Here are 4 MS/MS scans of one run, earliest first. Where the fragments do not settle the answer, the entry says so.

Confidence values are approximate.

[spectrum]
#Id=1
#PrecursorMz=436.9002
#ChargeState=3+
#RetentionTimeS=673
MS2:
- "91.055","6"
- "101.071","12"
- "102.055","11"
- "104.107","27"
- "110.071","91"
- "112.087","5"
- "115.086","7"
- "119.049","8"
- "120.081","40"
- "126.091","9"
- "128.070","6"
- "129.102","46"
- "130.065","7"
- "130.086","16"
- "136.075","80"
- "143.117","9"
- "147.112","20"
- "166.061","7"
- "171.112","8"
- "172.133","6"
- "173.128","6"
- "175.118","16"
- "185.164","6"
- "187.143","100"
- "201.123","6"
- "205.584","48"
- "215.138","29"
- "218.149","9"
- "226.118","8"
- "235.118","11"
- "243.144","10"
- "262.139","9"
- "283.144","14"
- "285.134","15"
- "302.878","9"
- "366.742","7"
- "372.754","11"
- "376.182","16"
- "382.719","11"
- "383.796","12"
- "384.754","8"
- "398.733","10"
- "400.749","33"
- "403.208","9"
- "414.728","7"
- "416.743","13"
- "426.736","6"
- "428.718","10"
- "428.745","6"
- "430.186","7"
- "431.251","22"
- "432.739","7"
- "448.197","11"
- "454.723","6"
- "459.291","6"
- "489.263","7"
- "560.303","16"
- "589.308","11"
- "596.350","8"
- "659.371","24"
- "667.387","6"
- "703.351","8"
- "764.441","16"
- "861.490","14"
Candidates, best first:
1. YFHPPAHLQAK - 99%
Annotated peaks:
ion	m/z
immonium H	110.071
immonium Y	136.075
y1-H2O	129.102
immonium F	120.081
y8++	431.251
y1	147.112
y7	764.441
y1-NH3	130.086
y8	861.490
a2	283.144
immonium Q	101.071
y7++	382.719
b3	448.197
HPPA internal	403.208
y2	218.149
y5	596.350
b3-H2O	430.186
y6	667.387
y4	459.291
y2-NH3	201.123

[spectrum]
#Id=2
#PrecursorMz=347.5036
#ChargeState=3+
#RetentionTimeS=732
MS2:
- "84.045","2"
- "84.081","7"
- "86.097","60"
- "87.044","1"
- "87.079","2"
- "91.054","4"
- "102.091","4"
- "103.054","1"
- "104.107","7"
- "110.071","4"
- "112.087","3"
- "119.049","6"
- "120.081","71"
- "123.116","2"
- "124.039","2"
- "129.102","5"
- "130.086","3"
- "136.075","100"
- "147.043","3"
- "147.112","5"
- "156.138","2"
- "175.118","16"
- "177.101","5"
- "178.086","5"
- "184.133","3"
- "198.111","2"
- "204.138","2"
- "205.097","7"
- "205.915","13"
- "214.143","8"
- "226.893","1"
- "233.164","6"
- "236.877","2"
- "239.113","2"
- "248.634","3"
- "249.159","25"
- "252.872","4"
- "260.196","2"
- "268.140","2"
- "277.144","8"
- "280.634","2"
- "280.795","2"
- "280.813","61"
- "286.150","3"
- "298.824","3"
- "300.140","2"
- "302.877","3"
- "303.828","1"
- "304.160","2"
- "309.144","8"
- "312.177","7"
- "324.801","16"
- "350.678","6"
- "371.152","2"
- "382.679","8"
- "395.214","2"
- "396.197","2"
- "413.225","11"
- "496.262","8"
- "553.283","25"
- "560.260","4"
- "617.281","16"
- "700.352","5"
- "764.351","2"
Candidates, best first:
1. YIFGM(+15.99)THR - 99%
Annotated peaks:
ion	m/z
immonium Y	136.075
immonium F	120.081
immonium L/I	86.097
a2	249.159
y5-CH4SO	553.283
y5	617.281
y1	175.118
y3	413.225
y6++	382.679
y5-CH4SO++	277.144
y5++	309.144
y4-CH4SO	496.262
y2	312.177
FG internal	205.097
y6-CH4SO++	350.678
y6-CH4SO	700.352
FG-CO internal	177.101
immonium H	110.071
y4	560.260
y4-CH4SO++	248.634
immonium R-NH3	112.087
y3-H2O++	198.111
y3-H2O	395.214
y6	764.351
y4++	280.634
TH internal	239.113
y5-H2O++	300.140
y3-NH3	396.197

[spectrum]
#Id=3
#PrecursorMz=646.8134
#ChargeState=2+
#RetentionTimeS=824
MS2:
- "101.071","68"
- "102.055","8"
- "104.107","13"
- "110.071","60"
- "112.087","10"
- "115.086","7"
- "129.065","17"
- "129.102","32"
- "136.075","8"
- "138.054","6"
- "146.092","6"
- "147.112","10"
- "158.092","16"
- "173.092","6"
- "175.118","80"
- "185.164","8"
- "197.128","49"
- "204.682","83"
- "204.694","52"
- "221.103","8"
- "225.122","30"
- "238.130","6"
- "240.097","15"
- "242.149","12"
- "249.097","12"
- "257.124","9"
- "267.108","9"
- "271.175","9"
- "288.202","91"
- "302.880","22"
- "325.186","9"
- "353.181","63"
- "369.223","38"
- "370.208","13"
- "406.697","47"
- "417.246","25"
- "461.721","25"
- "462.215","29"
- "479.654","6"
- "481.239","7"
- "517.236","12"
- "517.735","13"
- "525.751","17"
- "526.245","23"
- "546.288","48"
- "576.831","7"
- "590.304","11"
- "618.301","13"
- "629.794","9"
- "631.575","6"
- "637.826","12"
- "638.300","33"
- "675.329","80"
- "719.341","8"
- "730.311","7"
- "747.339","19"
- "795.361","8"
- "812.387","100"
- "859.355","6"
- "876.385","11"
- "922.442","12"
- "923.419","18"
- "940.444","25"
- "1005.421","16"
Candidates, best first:
1. (-17.03)-QLQQHEEELR - 99%
Annotated peaks:
ion	m/z
y6	812.387
y2	288.202
y5	675.329
y1	175.118
immonium Q	101.071
b3	353.181
immonium H	110.071
a2	197.128
y4	546.288
y6++	406.697
precursor-NH3++	638.300
b2	225.122
y7-NH3++	462.215
y7	940.444
y7-H2O++	461.721
y3	417.246
y8-NH3++	526.245
b6	747.339
y7-NH3	923.419
y8-H2O++	525.751
y1-NH3	158.092
b8	1005.421
LQQ internal	370.208
b5	618.301
LQ internal	242.149
HE-H2O internal	249.097
y7-H2O	922.442
a5	590.304
b7	876.385
immonium R-NH3	112.087
y2-NH3	271.175
HE internal	267.108
a3	325.186
QQ internal	257.124
immonium E	102.055
a6	719.341
y6-NH3	795.361
b4	481.239
b6-NH3	730.311
b7-NH3	859.355

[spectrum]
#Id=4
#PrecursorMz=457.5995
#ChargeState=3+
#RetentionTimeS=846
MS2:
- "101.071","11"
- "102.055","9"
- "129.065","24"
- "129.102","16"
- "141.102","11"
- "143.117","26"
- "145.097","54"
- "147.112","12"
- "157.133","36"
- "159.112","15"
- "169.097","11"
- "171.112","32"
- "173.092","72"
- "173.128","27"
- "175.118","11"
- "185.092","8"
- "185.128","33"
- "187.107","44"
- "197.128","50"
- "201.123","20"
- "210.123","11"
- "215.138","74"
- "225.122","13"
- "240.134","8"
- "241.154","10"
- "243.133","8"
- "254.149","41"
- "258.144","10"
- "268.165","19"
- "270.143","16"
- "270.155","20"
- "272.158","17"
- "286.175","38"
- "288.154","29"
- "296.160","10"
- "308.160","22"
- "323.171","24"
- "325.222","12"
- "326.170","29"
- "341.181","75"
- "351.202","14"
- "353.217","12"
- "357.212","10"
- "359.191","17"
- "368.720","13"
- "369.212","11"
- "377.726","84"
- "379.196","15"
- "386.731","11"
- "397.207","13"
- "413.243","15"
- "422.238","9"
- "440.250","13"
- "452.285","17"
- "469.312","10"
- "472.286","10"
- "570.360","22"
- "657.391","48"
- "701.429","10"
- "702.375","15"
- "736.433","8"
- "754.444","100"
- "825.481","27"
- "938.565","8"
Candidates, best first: no reliable match

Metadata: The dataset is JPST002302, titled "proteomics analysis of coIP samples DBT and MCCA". Origin (species): Mus musculus. The sample was digested using trypsin. Note that the data were acquired on Q Exactive with HCD fragmentation.